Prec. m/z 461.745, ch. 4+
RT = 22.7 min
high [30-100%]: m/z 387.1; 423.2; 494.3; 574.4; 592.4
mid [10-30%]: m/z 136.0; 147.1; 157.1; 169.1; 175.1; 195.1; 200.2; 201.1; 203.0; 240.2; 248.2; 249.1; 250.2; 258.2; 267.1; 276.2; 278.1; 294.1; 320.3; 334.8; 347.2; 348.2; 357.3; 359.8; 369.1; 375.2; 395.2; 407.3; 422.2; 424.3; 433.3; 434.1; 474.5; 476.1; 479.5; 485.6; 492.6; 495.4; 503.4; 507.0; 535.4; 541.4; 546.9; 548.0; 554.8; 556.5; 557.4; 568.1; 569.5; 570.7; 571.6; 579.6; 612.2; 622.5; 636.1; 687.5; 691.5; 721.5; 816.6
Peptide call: HGVEAKNYEEIAKVEK (prob. 99%)
Modifications: none; Molecular formula: C81H130N22O27; Matched intensity: 40%; Bonds covered: 12 of 15
Ions assigned: 136.0 immonium Y, 147.1 y1, 195.1 b2, 258.2 y2-H2O, 276.2 y2, 294.1 b3, 375.2 y3, 423.2 b4, 424.3 b4 13C, 494.3 b5, 495.4 b5 13C, 503.4 y4, 554.8 y9^2, 574.4 y5, 612.2 y10^2, 636.1 b11^2, 687.5 y6, 816.6 y7 or y14-H2O^2

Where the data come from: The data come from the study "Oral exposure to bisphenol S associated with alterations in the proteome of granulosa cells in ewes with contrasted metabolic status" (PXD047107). This one is from Ovis aries. Sample details: strain: Ile-de-France; material: granulosa cells from preovulatory follicles; fraction: gel band 3. The protease used was trypsin. Mass spectrometer used: LTQ Orbitrap Velos. The fragment scans are low resolution (about ±0.5 m/z).